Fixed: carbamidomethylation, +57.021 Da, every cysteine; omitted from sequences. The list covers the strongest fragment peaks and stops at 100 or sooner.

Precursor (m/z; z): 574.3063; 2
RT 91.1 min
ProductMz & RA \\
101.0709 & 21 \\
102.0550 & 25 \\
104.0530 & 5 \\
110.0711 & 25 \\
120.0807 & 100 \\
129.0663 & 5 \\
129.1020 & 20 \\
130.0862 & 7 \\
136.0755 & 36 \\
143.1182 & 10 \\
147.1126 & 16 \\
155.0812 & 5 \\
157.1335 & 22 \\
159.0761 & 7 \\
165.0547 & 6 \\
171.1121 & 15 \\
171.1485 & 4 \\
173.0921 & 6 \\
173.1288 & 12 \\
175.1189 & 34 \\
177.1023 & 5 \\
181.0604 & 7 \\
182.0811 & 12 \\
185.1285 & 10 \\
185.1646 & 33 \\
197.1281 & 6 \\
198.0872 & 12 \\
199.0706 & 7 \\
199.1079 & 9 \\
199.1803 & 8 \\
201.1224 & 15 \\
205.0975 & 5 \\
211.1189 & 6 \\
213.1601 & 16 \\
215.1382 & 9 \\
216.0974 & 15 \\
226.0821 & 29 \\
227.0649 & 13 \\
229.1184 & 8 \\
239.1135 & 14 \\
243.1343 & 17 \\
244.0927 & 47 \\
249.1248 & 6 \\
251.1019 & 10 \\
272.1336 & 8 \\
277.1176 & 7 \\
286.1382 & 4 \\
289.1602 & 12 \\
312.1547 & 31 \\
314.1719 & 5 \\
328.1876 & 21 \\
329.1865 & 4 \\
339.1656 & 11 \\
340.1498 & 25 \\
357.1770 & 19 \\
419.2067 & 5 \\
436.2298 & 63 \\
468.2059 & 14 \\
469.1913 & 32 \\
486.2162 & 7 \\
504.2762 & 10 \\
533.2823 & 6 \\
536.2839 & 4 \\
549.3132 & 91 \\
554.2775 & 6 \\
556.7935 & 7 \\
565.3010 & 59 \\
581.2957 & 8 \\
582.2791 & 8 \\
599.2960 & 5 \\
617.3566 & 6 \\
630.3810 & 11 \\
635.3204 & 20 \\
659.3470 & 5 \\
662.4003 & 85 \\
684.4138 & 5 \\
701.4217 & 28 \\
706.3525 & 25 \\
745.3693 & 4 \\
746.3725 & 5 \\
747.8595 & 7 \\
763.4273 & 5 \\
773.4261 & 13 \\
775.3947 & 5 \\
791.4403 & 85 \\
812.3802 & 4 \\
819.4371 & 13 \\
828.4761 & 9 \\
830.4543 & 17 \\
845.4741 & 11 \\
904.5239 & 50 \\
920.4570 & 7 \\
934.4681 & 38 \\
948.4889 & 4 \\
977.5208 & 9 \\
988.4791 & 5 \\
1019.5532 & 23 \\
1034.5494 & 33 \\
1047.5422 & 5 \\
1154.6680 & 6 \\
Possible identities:
1. QDIEIIFNR | very high, 99%
PTMs: none
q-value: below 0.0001
Peak labels: [(120.0807, "imm. F"), (549.3132, "y4"), (662.4003, "y5"), (791.4403, "y6"), (436.2298, "y3"), (565.3010, "parent-H2O++"), (904.5239, "y7"), (244.0927, "b2"), (175.1189, "y1"), (469.1913, "b4-NH3"), (226.0821, "b2-H2O"), (102.0550, "imm. E"), (340.1498, "b3-NH3"), (1019.5532, "y8"), (101.0709, "a1"), (357.1770, "b3"), (243.1343, "IE internal"), (201.1224, "DI-CO internal"), (216.0974, "a2"), (468.2059, "b4-H2O"), (773.4261, "y6-H2O"), (227.0649, "b2-NH3"), (289.1602, "y2"), (339.1656, "b3-H2O"), (215.1382, "IE-CO internal"), (229.1184, "DI internal"), (582.2791, "b5-NH3"), (272.1336, "y2-NH3"), (581.2957, "b5-H2O"), (486.2162, "b4"), (419.2067, "y3-NH3")]
Probably mixed in: VLDLAMVTER (2+), giving b2 213.1601, b3 328.1876, y4 504.2762, y5 635.3204, y6 706.3525, y7 819.4371, y8 934.4681, y9 1047.5422

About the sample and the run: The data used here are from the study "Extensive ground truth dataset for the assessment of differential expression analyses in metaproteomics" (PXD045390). The digest was prepared with trypsin. The peptide ions were fragmented by HCD; the mass spectrometer was Orbitrap Exploris 480.